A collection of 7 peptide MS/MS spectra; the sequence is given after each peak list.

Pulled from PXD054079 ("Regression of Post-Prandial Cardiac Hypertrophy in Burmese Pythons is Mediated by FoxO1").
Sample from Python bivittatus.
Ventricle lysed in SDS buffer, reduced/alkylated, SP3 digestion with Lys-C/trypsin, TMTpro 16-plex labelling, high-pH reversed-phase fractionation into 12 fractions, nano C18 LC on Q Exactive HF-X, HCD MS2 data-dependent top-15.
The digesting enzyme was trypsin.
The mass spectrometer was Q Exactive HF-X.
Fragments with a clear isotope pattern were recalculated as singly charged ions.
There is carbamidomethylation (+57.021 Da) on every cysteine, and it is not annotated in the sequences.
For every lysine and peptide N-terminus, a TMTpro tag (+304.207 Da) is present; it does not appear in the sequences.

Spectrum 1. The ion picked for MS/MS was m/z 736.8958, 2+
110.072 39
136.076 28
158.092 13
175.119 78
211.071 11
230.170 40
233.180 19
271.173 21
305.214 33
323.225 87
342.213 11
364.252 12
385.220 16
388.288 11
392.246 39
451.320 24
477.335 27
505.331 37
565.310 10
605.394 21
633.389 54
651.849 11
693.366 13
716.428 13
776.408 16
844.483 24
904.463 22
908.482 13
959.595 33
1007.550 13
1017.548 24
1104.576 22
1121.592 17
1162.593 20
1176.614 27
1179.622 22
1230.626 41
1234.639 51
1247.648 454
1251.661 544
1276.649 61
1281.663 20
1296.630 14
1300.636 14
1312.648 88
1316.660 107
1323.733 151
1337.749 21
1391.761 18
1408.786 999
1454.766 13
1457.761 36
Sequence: SIQM[+15.9949]QYNLR (good)
Mass error: -0.5 ppm | Share of listed intensity explained: 15%
Peak identities:
110.072 39 unknown
136.076 28 Y immonium
158.092 13 y1-NH3
175.119 78 y1
211.071 11 unknown
230.170 40 unknown
233.180 19 unknown
271.173 21 unknown
305.214 33 tag ion
323.225 87 unknown
342.213 11 unknown
364.252 12 a1
385.220 16 y3-NH3
388.288 11 unknown
392.246 39 b1
451.320 24 unknown
477.335 27 a2
505.331 37 b2
565.310 10 y4
605.394 21 a3
633.389 54 b3
651.849 11 unknown
693.366 13 y5
716.428 13 b4-CH4SO
776.408 16 y6-CH4SO
844.483 24 b5-CH4SO
904.463 22 y7-CH4SO
908.482 13 b5
959.595 33 unknown
1007.550 13 b6-CH4SO
1017.548 24 y8-CH4SO
1104.576 22 unknown
1121.592 17 b7-CH4SO
1162.593 20 unknown
1176.614 27 unknown
1179.622 22 unknown
1230.626 41 unknown
1234.639 51 unknown
1247.648 454 unknown
1251.661 544 unknown
1276.649 61 unknown
1281.663 20 unknown
1296.630 14 unknown
1300.636 14 unknown
1312.648 88 unknown
1316.660 107 unknown
1323.733 151 unknown
1337.749 21 unknown
1391.761 18 unknown
1408.786 999 unknown
1454.766 13 unknown
1457.761 36 unknown

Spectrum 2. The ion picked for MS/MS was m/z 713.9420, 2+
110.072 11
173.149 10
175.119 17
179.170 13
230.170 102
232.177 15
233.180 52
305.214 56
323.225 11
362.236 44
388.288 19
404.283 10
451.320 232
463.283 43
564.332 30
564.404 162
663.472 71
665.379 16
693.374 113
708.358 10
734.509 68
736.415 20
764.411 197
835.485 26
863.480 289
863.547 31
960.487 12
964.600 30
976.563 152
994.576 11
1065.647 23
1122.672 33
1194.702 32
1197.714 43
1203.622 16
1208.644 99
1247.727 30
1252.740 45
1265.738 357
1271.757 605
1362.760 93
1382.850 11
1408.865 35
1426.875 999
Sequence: GTTEAVIK (firm)
Mass error: +0.4 ppm | Share of listed intensity explained: 61%
Peak identities:
110.072 11 unknown
173.149 10 unknown
175.119 17 unknown
179.170 13 unknown
230.170 102 unknown
232.177 15 unknown
233.180 52 unknown
305.214 56 tag ion
323.225 11 unknown
362.236 44 b1
388.288 19 unknown
404.283 10 unknown
451.320 232 y1
463.283 43 b2
564.332 30 b3
564.404 162 y2
663.472 71 y3
665.379 16 a4
693.374 113 b4
708.358 10 unknown
734.509 68 y4
736.415 20 a5
764.411 197 b5
835.485 26 a6
863.480 289 b6
863.547 31 y5
960.487 12 unknown
964.600 30 y6
976.563 152 b7
994.576 11 unknown
1065.647 23 y7
1122.672 33 unknown
1194.702 32 unknown
1197.714 43 unknown
1203.622 16 unknown
1208.644 99 unknown
1247.727 30 unknown
1252.740 45 unknown
1265.738 357 unknown
1271.757 605 unknown
1362.760 93 unknown
1382.850 11 unknown
1408.865 35 unknown
1426.875 999 precursor

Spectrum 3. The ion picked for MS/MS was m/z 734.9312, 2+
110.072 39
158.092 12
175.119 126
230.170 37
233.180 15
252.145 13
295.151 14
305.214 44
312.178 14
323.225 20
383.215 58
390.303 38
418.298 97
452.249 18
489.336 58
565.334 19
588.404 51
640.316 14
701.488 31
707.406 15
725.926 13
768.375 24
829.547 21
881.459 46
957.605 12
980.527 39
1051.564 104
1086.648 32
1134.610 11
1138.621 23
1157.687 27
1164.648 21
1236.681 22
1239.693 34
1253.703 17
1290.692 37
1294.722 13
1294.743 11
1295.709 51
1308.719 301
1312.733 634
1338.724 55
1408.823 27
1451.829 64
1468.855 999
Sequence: LAVLQQEAHR (firm)
Mass error: -0.3 ppm | Share of listed intensity explained: 57%
Peak identities:
110.072 39 H immonium
158.092 12 y1-NH3
175.119 126 y1
230.170 37 unknown
233.180 15 unknown
252.145 13 unknown
295.151 14 y2-NH3
305.214 44 tag ion
312.178 14 y2
323.225 20 unknown
383.215 58 y3
390.303 38 a1
418.298 97 b1
452.249 18 unknown
489.336 58 b2
565.334 19 unknown
588.404 51 b3
640.316 14 y5
701.488 31 b4
707.406 15 unknown
725.926 13 precursor-H2O++
768.375 24 y6
829.547 21 b5
881.459 46 y7
957.605 12 b6
980.527 39 y8
1051.564 104 y9
1086.648 32 b7
1134.610 11 unknown
1138.621 23 unknown
1157.687 27 b8
1164.648 21 unknown
1236.681 22 unknown
1239.693 34 unknown
1253.703 17 unknown
1290.692 37 unknown
1294.722 13 unknown
1294.743 11 b9
1295.709 51 unknown
1308.719 301 unknown
1312.733 634 unknown
1338.724 55 unknown
1408.823 27 unknown
1451.829 64 unknown
1468.855 999 precursor

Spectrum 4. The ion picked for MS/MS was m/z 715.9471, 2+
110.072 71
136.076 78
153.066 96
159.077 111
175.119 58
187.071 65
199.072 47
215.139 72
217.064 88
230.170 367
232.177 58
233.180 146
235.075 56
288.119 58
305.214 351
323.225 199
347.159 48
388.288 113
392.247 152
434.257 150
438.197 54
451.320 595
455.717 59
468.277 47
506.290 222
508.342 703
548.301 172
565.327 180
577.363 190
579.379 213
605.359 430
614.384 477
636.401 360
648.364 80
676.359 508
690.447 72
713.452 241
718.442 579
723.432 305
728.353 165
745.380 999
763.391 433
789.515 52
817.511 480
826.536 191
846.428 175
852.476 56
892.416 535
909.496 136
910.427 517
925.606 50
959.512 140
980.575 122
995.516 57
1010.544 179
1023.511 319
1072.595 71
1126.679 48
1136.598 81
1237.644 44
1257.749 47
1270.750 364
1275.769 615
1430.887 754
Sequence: SNVLVYK (firm)
Mass error: +0.5 ppm | Share of listed intensity explained: 35%
Peak identities:
110.072 71 unknown
136.076 78 Y immonium
153.066 96 unknown
159.077 111 unknown
175.119 58 unknown
187.071 65 unknown
199.072 47 unknown
215.139 72 unknown
217.064 88 unknown
230.170 367 unknown
232.177 58 unknown
233.180 146 unknown
235.075 56 unknown
288.119 58 unknown
305.214 351 tag ion
323.225 199 unknown
347.159 48 unknown
388.288 113 unknown
392.247 152 b1
434.257 150 unknown
438.197 54 unknown
451.320 595 y1
455.717 59 unknown
468.277 47 unknown
506.290 222 b2
508.342 703 unknown
548.301 172 unknown
565.327 180 unknown
577.363 190 a3
579.379 213 unknown
605.359 430 b3
614.384 477 y2
636.401 360 unknown
648.364 80 unknown
676.359 508 unknown
690.447 72 a4
713.452 241 y3
718.442 579 b4
723.432 305 unknown
728.353 165 unknown
745.380 999 unknown
763.391 433 unknown
789.515 52 a5
817.511 480 b5
826.536 191 y4
846.428 175 unknown
852.476 56 unknown
892.416 535 unknown
909.496 136 unknown
910.427 517 unknown
925.606 50 y5
959.512 140 unknown
980.575 122 b6
995.516 57 unknown
1010.544 179 unknown
1023.511 319 unknown
1072.595 71 unknown
1126.679 48 unknown
1136.598 81 unknown
1237.644 44 unknown
1257.749 47 unknown
1270.750 364 unknown
1275.769 615 unknown
1430.887 754 precursor

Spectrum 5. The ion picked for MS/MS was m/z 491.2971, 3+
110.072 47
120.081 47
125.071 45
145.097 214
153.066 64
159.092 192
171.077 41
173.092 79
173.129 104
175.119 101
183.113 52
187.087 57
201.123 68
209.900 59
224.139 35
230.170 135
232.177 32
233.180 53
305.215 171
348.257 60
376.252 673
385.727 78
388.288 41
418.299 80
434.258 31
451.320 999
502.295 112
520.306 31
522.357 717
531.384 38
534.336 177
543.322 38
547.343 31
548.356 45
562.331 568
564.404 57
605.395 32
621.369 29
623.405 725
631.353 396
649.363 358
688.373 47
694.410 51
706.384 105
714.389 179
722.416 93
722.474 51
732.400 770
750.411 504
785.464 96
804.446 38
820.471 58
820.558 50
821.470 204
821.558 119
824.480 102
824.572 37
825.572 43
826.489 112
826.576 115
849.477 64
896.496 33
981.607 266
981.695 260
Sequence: AWSTVTAK (firm)
Mass error: +0.2 ppm | Share of listed intensity explained: 69%
Peak identities:
110.072 47 unknown
120.081 47 unknown
125.071 45 unknown
145.097 214 internal TA-CO
153.066 64 unknown
159.092 192 W immonium
171.077 41 unknown
173.092 79 internal TA
173.129 104 internal TV-CO
175.119 101 unknown
183.113 52 internal TV-H2O
187.087 57 unknown
201.123 68 internal TV
209.900 59 unknown
224.139 35 unknown
230.170 135 unknown
232.177 32 unknown
233.180 53 unknown
305.215 171 tag ion
348.257 60 a1
376.252 673 b1
385.727 78 unknown
388.288 41 unknown
418.299 80 unknown
434.258 31 unknown
451.320 999 y1
502.295 112 unknown
520.306 31 unknown
522.357 717 y2
531.384 38 unknown
534.336 177 a2
543.322 38 unknown
547.343 31 unknown
548.356 45 unknown
562.331 568 b2
564.404 57 unknown
605.395 32 y3-H2O
621.369 29 a3
623.405 725 y3
631.353 396 b3-H2O
649.363 358 b3
688.373 47 unknown
694.410 51 unknown
706.384 105 unknown
714.389 179 unknown
722.416 93 a4
722.474 51 y4
732.400 770 b4-H2O
750.411 504 b4
785.464 96 unknown
804.446 38 unknown
820.471 58 unknown
820.558 50 unknown
821.470 204 unknown
821.558 119 unknown
824.480 102 unknown
824.572 37 unknown
825.572 43 unknown
826.489 112 unknown
826.576 115 unknown
849.477 64 b5
896.496 33 unknown
981.607 266 unknown
981.695 260 unknown

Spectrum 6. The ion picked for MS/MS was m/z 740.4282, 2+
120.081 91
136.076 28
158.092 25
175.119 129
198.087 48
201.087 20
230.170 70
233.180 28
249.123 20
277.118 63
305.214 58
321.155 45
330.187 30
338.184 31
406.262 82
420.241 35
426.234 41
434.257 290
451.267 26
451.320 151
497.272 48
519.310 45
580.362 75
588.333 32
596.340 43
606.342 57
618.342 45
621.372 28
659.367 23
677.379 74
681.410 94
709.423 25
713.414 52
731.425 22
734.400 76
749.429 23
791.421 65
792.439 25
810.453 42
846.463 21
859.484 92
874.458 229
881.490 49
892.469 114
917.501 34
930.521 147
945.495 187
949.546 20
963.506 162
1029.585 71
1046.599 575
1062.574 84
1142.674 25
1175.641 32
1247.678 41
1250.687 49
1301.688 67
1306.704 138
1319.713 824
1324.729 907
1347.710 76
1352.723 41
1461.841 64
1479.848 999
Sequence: EPSLQAVLYR (firm)
Mass error: +0.1 ppm | Share of listed intensity explained: 41%
Peak identities:
120.081 91 unknown
136.076 28 Y immonium
158.092 25 y1-NH3
175.119 129 y1
198.087 48 unknown
201.087 20 unknown
230.170 70 unknown
233.180 28 unknown
249.123 20 unknown
277.118 63 unknown
305.214 58 tag ion
321.155 45 y2-NH3
330.187 30 unknown
338.184 31 y2
406.262 82 a1
420.241 35 unknown
426.234 41 internal PSLQ
434.257 290 b1
451.267 26 y3
451.320 151 unknown
497.272 48 internal PSLQA
519.310 45 unknown
580.362 75 unknown
588.333 32 unknown
596.340 43 internal PSLQAV
606.342 57 unknown
618.342 45 b3
621.372 28 y5
659.367 23 unknown
677.379 74 unknown
681.410 94 unknown
709.423 25 unknown
713.414 52 b4-H2O
731.425 22 b4
734.400 76 unknown
749.429 23 y6
791.421 65 unknown
792.439 25 unknown
810.453 42 unknown
846.463 21 unknown
859.484 92 b5
874.458 229 unknown
881.490 49 unknown
892.469 114 unknown
917.501 34 unknown
930.521 147 b6
945.495 187 unknown
949.546 20 y8
963.506 162 unknown
1029.585 71 b7
1046.599 575 y9
1062.574 84 unknown
1142.674 25 b8
1175.641 32 unknown
1247.678 41 unknown
1250.687 49 unknown
1301.688 67 unknown
1306.704 138 unknown
1319.713 824 unknown
1324.729 907 unknown
1347.710 76 unknown
1352.723 41 unknown
1461.841 64 unknown
1479.848 999 precursor

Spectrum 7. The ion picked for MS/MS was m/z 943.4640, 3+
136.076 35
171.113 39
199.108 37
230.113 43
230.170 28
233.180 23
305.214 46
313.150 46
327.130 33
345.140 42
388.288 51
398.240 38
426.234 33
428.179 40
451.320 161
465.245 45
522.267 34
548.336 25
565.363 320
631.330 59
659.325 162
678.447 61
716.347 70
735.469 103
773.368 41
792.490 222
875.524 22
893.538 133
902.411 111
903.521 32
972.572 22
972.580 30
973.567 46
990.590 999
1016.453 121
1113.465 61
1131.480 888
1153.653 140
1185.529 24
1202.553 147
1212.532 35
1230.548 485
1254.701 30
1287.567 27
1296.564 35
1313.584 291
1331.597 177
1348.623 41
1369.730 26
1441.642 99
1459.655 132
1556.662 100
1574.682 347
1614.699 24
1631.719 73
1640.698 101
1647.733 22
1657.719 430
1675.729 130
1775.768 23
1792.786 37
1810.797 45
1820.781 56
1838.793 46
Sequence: CGHGGENDVTQDTYPTGGINK (firm)
Mass error: +0.3 ppm | Share of listed intensity explained: 92%
Peak identities:
136.076 35 Y immonium
171.113 39 internal GI
199.108 37 internal PT
230.113 43 internal TQ
230.170 28 unknown
233.180 23 unknown
305.214 46 tag ion
313.150 46 internal PTGG
327.130 33 internal TQD-H2O
345.140 42 internal TQD
388.288 51 unknown
398.240 38 unknown
426.234 33 internal PTGGI
428.179 40 unknown
451.320 161 y1
465.245 45 b1
522.267 34 b2
548.336 25 y2-NH3
565.363 320 y2
631.330 59 a3
659.325 162 b3
678.447 61 y3
716.347 70 b4
735.469 103 y4
773.368 41 b5
792.490 222 y5
875.524 22 y6-H2O
893.538 133 y6
902.411 111 b6
903.521 32 unknown
972.572 22 unknown
972.580 30 y7-H2O
973.567 46 y7-NH3
990.590 999 y7
1016.453 121 b7
1113.465 61 b8-H2O
1131.480 888 b8
1153.653 140 y8
1185.529 24 unknown
1202.553 147 a9
1212.532 35 b9-H2O
1230.548 485 b9
1254.701 30 y9
1287.567 27 unknown
1296.564 35 unknown
1313.584 291 b10-H2O
1331.597 177 b10
1348.623 41 unknown
1369.730 26 y10
1441.642 99 b11-H2O
1459.655 132 b11
1556.662 100 b12-H2O
1574.682 347 b12
1614.699 24 unknown
1631.719 73 unknown
1640.698 101 unknown
1647.733 22 a13
1657.719 430 b13-H2O
1675.729 130 b13
1775.768 23 unknown
1792.786 37 unknown
1810.797 45 a14
1820.781 56 b14-H2O
1838.793 46 b14